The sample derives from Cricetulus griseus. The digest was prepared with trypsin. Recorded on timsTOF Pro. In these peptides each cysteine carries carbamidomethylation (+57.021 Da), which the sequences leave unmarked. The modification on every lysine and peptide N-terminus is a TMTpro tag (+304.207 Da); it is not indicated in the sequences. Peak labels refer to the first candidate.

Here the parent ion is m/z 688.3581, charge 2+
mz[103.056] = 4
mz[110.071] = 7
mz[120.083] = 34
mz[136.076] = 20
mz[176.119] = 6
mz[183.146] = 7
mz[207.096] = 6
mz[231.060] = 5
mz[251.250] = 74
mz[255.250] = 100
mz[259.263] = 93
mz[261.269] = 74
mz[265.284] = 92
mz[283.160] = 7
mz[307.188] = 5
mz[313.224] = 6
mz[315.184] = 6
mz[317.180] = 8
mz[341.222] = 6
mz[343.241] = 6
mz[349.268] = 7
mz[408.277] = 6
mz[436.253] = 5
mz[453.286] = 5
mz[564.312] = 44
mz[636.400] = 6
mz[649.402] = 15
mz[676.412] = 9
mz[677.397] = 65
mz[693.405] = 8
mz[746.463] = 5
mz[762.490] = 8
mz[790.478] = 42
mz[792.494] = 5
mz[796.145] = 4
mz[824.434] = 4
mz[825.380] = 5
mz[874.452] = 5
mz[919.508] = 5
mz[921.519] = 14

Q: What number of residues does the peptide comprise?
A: Its length is 8 residues.

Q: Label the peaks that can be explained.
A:
ion	m/z
b1+	436.253
b2+	564.312
b3+	677.397
b4+	790.478
b5+	921.519
a3+	649.402
imm. Y	136.076

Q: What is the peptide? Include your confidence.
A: MQLIMLCY (prob. 95%)

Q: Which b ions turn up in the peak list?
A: b1, b2, b3, b4 and b5.